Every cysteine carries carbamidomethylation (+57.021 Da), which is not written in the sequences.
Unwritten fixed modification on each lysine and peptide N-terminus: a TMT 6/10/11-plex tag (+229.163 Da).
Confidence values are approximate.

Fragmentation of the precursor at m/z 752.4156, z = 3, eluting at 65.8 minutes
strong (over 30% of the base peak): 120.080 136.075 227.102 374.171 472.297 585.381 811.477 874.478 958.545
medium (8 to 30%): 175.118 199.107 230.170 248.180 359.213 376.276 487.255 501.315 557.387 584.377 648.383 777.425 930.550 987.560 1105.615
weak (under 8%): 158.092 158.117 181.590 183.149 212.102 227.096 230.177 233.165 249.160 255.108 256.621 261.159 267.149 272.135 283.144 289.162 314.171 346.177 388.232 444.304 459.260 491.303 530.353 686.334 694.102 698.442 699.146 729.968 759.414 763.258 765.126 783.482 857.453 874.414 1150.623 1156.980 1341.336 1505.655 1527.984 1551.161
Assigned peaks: y1 +R = 175.118, y2 +N = 289.162, y3 +V = 388.232, y4 +L = 501.315, y5 +F = 648.383, y6 +E = 777.425, y7 +P = 874.478, y8 +L = 987.560, y9 +Y = 1150.623, b1 +E = 359.213, b2 +L = 472.297, b3 +I = 585.381, b5 +PE = 811.477, b6 +F = 958.545, b7 +F = 1105.615, y1-NH3 = 158.092, y2-NH3 = 272.135, y6-H2O = 759.414, y7-NH3 = 857.453, a2 = 444.304, a3 = 557.387, a5 = 783.482, a6 = 930.550, int PE-CO = 199.107, int PE = 227.102, int FL-CO = 233.165, int FL = 261.159, int PEF = 374.171, int IPEF = 487.255, Imm-F = 120.080, Imm-Y = 136.075, tag ion = 230.170
Top hit: ELIPEFFYLPEFLVNR [firm]
Modifications: only the fixed ones
Formula: C108[13C]4H164N21[15N]O27
Precursor error: +0.4 ppm
Matched intensity: 85%
Bonds covered: 14 of 15
Precursor neutral mass: 2254.225 Da
Order not fixed by the main ion series: P4-E5

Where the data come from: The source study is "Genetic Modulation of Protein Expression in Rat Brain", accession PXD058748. The sample was prepared from Rattus norvegicus. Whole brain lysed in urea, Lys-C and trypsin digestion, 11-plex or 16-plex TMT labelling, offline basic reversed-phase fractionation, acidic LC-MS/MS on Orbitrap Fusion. Conditions of this sample: material: whole brain. Proteins were digested with trypsin. Instrument: Orbitrap Fusion (fragmentation by HCD).